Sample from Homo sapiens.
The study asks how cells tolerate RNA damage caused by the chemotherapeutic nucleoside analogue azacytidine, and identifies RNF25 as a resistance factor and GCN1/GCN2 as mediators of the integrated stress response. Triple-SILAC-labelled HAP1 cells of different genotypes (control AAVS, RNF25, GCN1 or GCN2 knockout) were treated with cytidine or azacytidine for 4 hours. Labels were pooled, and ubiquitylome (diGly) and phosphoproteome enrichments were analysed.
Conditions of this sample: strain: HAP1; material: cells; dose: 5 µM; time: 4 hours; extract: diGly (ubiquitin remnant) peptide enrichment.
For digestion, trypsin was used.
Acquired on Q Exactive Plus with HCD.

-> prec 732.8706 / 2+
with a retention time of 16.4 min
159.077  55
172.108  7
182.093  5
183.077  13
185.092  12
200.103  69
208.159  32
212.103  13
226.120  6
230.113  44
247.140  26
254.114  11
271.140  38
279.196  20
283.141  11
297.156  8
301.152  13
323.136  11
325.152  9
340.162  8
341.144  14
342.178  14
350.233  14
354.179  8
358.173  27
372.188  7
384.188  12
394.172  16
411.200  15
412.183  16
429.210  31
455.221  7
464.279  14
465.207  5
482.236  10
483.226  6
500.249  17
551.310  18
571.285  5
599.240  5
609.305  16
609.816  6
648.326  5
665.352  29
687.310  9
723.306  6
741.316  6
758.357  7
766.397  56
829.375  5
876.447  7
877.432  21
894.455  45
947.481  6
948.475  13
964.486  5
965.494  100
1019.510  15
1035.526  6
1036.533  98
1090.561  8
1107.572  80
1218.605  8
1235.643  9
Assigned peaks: 208.159 y2, 279.196 y3, 350.233 y4, 464.279 y5, 551.310 y6, 665.352 y7, 766.397 y8, 894.455 y9, 965.494 y10, 1036.533 y11, 1107.572 y12, 159.077 b2, 230.113 b3, 358.173 b4, 429.210 b5, 500.249 b6, 571.285 b7, 648.326 y7-NH3, 876.447 y9-H2O, 877.432 y9-NH3, 947.481 y10-H2O, 948.475 y10-NH3, 1019.510 y11-NH3, 1218.605 y13-NH3, 212.103 b3-H2O, 340.162 b4-H2O, 341.144 b4-NH3, 411.200 b5-H2O, 412.183 b5-NH3, 482.236 b6-H2O, 483.226 b6-NH3, 172.108 int AQ-CO, 200.103 int AQ, 271.140 int AAQ, 283.141 int AQT-H2O, 301.152 int AQT, 342.178 int AAQA, 372.188 int AAQT
Sequence: SAAQAAAQTNSNAAGK(+4.03)
Confidence: 99%
Modifications: a SILAC label on K16
Molecular formula: C57H93[2H]4N21O24
Monoisotopic mass: 1463.7266 Da
Precursor mass error: +0.0 ppm
Intensity explained: 81%
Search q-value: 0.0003
Source protein: SERPINE1 mRNA-binding protein 1 (SERBP1, Q8NC51)
Organism: Homo sapiens
Measured neutral mass: 1463.727 Da